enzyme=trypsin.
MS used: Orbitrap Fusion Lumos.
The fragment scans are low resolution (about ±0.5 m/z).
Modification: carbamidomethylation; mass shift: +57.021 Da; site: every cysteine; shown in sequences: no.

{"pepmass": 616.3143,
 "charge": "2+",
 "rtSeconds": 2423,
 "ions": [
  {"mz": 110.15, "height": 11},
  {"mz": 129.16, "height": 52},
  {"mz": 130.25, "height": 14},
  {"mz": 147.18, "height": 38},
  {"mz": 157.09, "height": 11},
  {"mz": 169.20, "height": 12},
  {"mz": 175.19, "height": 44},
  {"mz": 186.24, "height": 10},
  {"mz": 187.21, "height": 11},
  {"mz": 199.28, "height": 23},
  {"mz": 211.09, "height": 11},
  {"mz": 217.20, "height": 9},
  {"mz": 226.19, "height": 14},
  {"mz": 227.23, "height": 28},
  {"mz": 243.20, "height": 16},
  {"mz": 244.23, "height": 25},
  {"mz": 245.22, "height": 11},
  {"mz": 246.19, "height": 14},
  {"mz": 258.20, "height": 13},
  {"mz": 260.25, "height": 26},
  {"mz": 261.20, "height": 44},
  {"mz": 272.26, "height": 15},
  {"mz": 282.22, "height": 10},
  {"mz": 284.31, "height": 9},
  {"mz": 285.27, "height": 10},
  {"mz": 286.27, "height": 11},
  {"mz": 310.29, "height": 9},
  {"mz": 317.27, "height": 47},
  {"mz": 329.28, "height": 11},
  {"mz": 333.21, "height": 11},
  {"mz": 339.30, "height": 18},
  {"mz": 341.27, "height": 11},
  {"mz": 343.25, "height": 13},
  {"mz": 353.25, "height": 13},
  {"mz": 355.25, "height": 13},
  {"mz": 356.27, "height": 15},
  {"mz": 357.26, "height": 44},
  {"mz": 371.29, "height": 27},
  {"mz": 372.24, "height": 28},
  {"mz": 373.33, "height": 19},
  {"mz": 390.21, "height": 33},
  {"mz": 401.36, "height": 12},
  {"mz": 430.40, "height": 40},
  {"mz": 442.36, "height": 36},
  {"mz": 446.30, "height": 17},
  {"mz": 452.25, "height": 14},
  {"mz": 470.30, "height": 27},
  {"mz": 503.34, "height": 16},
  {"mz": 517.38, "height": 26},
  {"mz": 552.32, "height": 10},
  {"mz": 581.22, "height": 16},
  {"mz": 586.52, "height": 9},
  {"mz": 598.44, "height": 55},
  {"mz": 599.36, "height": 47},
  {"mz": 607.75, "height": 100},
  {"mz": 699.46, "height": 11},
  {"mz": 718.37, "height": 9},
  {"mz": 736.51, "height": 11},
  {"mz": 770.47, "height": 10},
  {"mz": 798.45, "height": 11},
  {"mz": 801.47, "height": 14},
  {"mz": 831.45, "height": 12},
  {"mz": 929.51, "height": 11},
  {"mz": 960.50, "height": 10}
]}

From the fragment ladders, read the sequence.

For the precursor at m/z 616.3143 in charge state 2+, the neutral mass is 1230.614 Da.

In the y series, reading runs from the C-terminus and begins at water plus a proton (19.018):
y1 175.19: +156.17 = R
y? 718.37: +543.18 = residues left unassigned
y? 831.45: +113.08 = L/I
y? 960.50: +129.05 = E
Taking the last y ion from MH+ leaves 271.12 = tentatively D + R, order unknown

From the N-terminus, the b series, with one proton (1.007) as its origin:
b2 272.26: +271.25 = tentatively D + R, order unknown
b3 401.36: +129.10 = E
b? 699.46: +298.10 = residues left unassigned
b? 798.45: +98.99 = V
b? 929.51: +131.06 = M
From the last b ion to the whole peptide (MH+ - H2O): 284.10 = tentatively F + H, or H + M(+15.99), or K/Q + R, order unknown

From b 699.46, y 718.37 and the neutral mass: 185.20 = tentatively A + N, or G + K/Q, order unknown
From b 929.51, y 175.19 and the neutral mass: 127.93 = K/Q

Partial sequence: {271.25}EL{185.20}VM(K/Q)R. L stands for leucine or isoleucine, which have the same mass.

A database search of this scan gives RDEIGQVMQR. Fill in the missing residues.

271.25 = RD (calculated 271.128)
185.20 = GQ (calculated 185.080)
Peptide mass: 1230.614 Da (calculated).

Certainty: very high, 99%
Fragment ions:
  129.16 a1
  157.09 y1-H2O
  175.19 y1
  244.23 a2
  272.26 b2
  285.27 y2-H2O
  401.36 b3
  699.46 b6
  718.37 y6
  798.45 b7
  831.45 y7
  929.51 b8
  960.50 y8